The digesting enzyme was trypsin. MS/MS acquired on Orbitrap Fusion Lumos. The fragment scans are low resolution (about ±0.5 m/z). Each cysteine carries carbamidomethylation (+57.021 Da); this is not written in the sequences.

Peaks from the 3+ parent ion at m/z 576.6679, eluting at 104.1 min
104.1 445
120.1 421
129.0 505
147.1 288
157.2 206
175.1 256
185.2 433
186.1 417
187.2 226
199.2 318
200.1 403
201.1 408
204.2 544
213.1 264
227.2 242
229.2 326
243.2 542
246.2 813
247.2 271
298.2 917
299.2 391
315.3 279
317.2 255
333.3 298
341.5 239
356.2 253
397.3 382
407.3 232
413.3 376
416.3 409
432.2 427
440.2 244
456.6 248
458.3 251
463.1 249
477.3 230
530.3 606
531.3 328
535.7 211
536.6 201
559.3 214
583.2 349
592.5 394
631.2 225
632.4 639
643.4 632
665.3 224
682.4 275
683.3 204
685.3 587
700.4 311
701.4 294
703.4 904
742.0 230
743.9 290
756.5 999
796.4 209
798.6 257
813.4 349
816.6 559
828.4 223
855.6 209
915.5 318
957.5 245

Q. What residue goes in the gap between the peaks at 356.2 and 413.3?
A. The residue matching the gap of 57.1 is glycine (G), residue mass 57.0.

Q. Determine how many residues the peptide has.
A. 17 amino acid residues.

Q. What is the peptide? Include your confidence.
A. NQLGSTVIVLATVVEGK
How sure: 99%
Alternatives: none

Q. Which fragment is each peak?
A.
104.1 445 unknown
120.1 421 unknown
129.0 505 unknown
147.1 288 y1
157.2 206 unknown
175.1 256 unknown
185.2 433 unknown
186.1 417 unknown
187.2 226 unknown
199.2 318 unknown
200.1 403 unknown
201.1 408 unknown
204.2 544 y2
213.1 264 unknown
227.2 242 unknown
229.2 326 unknown
243.2 542 b2
246.2 813 unknown
247.2 271 unknown
298.2 917 unknown
299.2 391 unknown
315.3 279 y3-18
317.2 255 unknown
333.3 298 y3
341.5 239 unknown
356.2 253 b3
397.3 382 unknown
407.3 232 b8^2
413.3 376 b4
416.3 409 unknown
432.2 427 y4
440.2 244 unknown
456.6 248 unknown
458.3 251 y9^2
463.1 249 unknown
477.3 230 unknown
530.3 606 unknown
531.3 328 y5
535.7 211 unknown
536.6 201 unknown
559.3 214 unknown
583.2 349 b6-18
592.5 394 unknown
631.2 225 unknown
632.4 639 y6
643.4 632 unknown
665.3 224 unknown
682.4 275 b7-18
683.3 204 unknown
685.3 587 unknown
700.4 311 b7
701.4 294 unknown
703.4 904 y7
742.0 230 unknown
743.9 290 y15^2
756.5 999 unknown
796.4 209 b8-17
798.6 257 unknown
813.4 349 b8
816.6 559 unknown
828.4 223 unknown
855.6 209 unknown
915.5 318 y9
957.5 245 unknown

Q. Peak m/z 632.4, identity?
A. m/z 632.4 = y6; the last 6 residues (TVVEGK), charge 1+.

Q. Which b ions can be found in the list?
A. b2, b3, b4, b7 and b8.

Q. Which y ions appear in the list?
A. y1, y2, y3, y4, y5, y6, y7, y9 and y15.

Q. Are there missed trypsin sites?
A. No missed sites.